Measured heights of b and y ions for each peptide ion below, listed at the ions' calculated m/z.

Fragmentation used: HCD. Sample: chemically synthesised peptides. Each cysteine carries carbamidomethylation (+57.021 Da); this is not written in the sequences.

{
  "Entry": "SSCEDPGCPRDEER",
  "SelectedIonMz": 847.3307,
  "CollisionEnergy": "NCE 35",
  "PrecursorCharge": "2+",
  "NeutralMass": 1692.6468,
  "masses": [175.119, 304.162, 433.204, 548.231, 558.249, 1261.457],
  "heights": [7, 10, 6, 1, 100, 1],
  "assignment": ["y1", "y2", "y3", "y4", "y9 2+", "b11"]
}

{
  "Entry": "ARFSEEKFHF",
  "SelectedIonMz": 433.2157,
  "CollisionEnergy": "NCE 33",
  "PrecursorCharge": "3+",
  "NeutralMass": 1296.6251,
  "masses": [166.086, 228.146, 289.658, 303.145, 354.179, 375.214, 450.214, 462.246, 498.251, 566.780, 578.309, 591.289, 707.351, 720.331, 836.394, 848.426, 995.495],
  "heights": [84, 39, 5, 88, 5, 22, 40, 79, 11, 45, 21, 100, 9, 32, 3, 19, 7],
  "assignment": ["y1", "b2", "y4 2+", "y2", "y5 2+", "b3", "y3", "b4", "b8 2+", "b9 2+", "y4", "b5", "y5", "b6", "y6", "b7", "b8"]
}

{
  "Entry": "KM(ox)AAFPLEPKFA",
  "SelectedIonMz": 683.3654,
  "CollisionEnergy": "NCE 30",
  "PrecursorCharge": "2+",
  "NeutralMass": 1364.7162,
  "masses": [237.123, 276.138, 331.670, 347.175, 365.218, 418.212, 452.733, 462.271, 565.280, 591.314, 619.318, 638.842, 662.333, 704.398, 775.417, 801.451, 904.460, 948.519, 1019.556, 1090.593, 1129.607, 1237.629],
  "heights": [18, 10, 5, 4, 13, 10, 2, 100, 42, 6, 1, 25, 2, 2, 14, 33, 69, 9, 6, 12, 5, 6],
  "assignment": ["y2", "b2", "b6 2+", "b3", "y3", "b4", "b8 2+", "y4", "b5", "y5", "y11 2+", "b11 2+", "b6", "y6", "b7", "y7", "b8", "y8", "y9", "y10", "b10", "y11"]
}

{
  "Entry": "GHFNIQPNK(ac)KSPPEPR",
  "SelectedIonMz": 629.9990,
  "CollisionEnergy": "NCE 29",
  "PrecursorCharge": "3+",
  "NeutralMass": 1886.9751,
  "masses": [175.119, 195.088, 272.172, 298.164, 342.156, 405.727, 456.199, 490.780, 498.267, 539.775, 569.283, 595.320, 596.328, 647.339, 660.357, 682.352, 697.342, 716.899, 773.920, 808.913, 810.447, 847.455, 908.437, 980.552, 1078.543, 1191.648],
  "heights": [9, 100, 79, 14, 30, 2, 15, 7, 13, 6, 22, 74, 78, 7, 6, 76, 40, 9, 38, 11, 30, 85, 3, 5, 10, 40],
  "assignment": ["y1", "b2", "y2", "y5 2+", "b3", "y7 2+", "b4", "y8 2+", "y4", "b9 2+", "b5", "y5", "y10 2+", "b11 2+", "y11 2+", "y6", "b6", "y12 2+", "y13 2+", "b14 2+", "y7", "y14 2+", "b8", "y8", "b9", "y10"]
}

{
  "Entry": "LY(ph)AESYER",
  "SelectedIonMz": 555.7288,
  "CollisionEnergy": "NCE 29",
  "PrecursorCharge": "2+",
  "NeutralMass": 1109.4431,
  "masses": [175.119, 304.162, 357.121, 428.158, 467.225, 554.257, 557.201, 644.233, 683.299, 754.337, 997.366],
  "heights": [9, 4, 49, 13, 7, 28, 5, 1, 22, 100, 56],
  "assignment": ["y1", "y2", "b2", "b3", "y3", "y4", "b4", "b5", "y5", "y6", "y7"]
}

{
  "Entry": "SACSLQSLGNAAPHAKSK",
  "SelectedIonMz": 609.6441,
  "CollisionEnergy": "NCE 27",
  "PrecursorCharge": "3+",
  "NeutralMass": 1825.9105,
  "masses": [147.113, 159.076, 234.145, 319.107, 334.198, 362.240, 406.139, 433.277, 490.767, 519.223, 547.309, 590.825, 647.282, 654.855, 667.389, 711.397, 738.426, 754.913, 809.463, 834.928, 980.527, 1180.643],
  "heights": [12, 29, 7, 26, 10, 2, 5, 7, 19, 10, 12, 52, 2, 52, 31, 43, 5, 100, 5, 90, 10, 5],
  "assignment": ["y1", "b2", "y2", "b3", "y6 2+", "y3", "b4", "y4", "y10 2+", "b5", "y11 2+", "y12 2+", "b6", "y13 2+", "y6", "y14 2+", "y7", "y15 2+", "y8", "y16 2+", "y10", "y12"]
}

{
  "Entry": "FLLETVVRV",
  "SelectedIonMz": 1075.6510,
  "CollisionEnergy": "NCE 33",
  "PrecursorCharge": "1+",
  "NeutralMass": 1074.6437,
  "masses": [261.160, 274.187, 373.256, 374.244, 503.286, 573.372, 604.334, 703.403, 958.572],
  "heights": [67, 16, 31, 21, 27, 100, 33, 18, 58],
  "assignment": ["b2", "y2", "y3", "b3", "b4", "y5", "b5", "b6", "b8"]
}

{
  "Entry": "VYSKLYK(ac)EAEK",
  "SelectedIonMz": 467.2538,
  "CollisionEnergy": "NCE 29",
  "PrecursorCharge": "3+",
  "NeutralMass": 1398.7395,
  "masses": [147.113, 263.139, 276.155, 347.193, 405.206, 476.235, 478.266, 525.795, 569.311, 646.341, 650.843, 809.404, 922.488, 1050.583, 1137.615],
  "heights": [30, 8, 9, 13, 1, 15, 2, 28, 93, 22, 100, 56, 67, 6, 4],
  "assignment": ["y1", "b2", "y2", "y3", "y6 2+", "y4", "b4", "y8 2+", "y9 2+", "y5", "y10 2+", "y6", "y7", "y8", "y9"]
}

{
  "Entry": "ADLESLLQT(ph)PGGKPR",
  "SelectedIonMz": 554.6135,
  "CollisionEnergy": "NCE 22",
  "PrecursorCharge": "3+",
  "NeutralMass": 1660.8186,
  "masses": [175.119, 187.071, 272.172, 300.155, 306.185, 396.692, 429.198, 460.721, 517.263, 573.805, 611.362, 617.321, 629.314, 681.842, 738.385, 795.898],
  "heights": [3, 12, 4, 12, 7, 7, 14, 15, 43, 21, 9, 100, 7, 46, 34, 8],
  "assignment": ["y1", "b2", "y2", "b3", "y6 2+", "y7 2+", "b4", "y8 2+", "y9 2+", "y10 2+", "y6", "y11 2+", "b6", "y12 2+", "y13 2+", "y14 2+"]
}

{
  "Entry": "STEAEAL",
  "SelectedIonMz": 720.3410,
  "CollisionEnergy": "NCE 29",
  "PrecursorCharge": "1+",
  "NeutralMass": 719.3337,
  "masses": [132.102, 189.087, 203.139, 318.130, 332.182, 389.167, 403.219, 518.209, 532.261, 589.246],
  "heights": [12, 14, 16, 46, 13, 68, 22, 100, 12, 97],
  "assignment": ["y1", "b2", "y2", "b3", "y3", "b4", "y4", "b5", "y5", "b6"]
}

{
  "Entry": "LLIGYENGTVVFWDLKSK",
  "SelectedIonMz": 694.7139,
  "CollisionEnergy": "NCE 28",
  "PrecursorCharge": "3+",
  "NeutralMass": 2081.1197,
  "masses": [147.113, 227.175, 234.145, 340.259, 362.240, 397.281, 462.253, 475.324, 590.351, 640.356, 697.377, 761.899, 776.430, 843.430, 871.941, 923.499, 928.483, 985.025, 1022.567, 1060.567, 1121.635, 1279.704, 1393.747],
  "heights": [2, 85, 7, 5, 5, 2, 5, 9, 11, 1, 14, 17, 14, 23, 100, 28, 100, 12, 20, 1, 9, 2, 2],
  "assignment": ["y1", "b2", "y2", "b3", "y3", "b4", "y7 2+", "y4", "y5", "y11 2+", "y12 2+", "y13 2+", "y6", "y14 2+", "y15 2+", "y7", "y16 2+", "y17 2+", "y8", "b10", "y9", "y11", "y12"]
}

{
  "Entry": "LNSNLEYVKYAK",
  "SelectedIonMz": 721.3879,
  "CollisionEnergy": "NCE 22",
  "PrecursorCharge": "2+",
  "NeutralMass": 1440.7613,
  "masses": [147.113, 218.150, 228.134, 315.166, 381.213, 429.209, 509.308, 542.293, 564.308, 607.824, 612.817, 648.335, 664.846, 671.336, 771.440, 834.399, 900.483, 933.468, 1013.567, 1127.609, 1214.642, 1224.626, 1295.663],
  "heights": [25, 24, 50, 18, 36, 17, 31, 23, 9, 100, 5, 9, 74, 10, 40, 5, 60, 14, 25, 20, 55, 11, 22],
  "assignment": ["y1", "y2", "b2", "b3", "y3", "b4", "y4", "b5", "y9 2+", "y10 2+", "b10 2+", "b11 2+", "y11 2+", "b6", "y6", "b7", "y7", "b8", "y8", "y9", "y10", "b10", "b11"]
}

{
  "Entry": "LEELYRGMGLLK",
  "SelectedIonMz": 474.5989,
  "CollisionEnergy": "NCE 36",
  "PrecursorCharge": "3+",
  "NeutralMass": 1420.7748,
  "masses": [147.113, 243.134, 260.197, 372.177, 373.281, 387.736, 430.302, 469.268, 525.810, 590.331, 618.364, 654.853, 774.465, 1049.508, 1162.593],
  "heights": [100, 40, 48, 8, 3, 1, 8, 9, 18, 30, 10, 26, 5, 60, 19],
  "assignment": ["y1", "b2", "y2", "b3", "y3", "y7 2+", "y4", "y8 2+", "y9 2+", "y10 2+", "y6", "y11 2+", "y7", "b9", "b10"]
}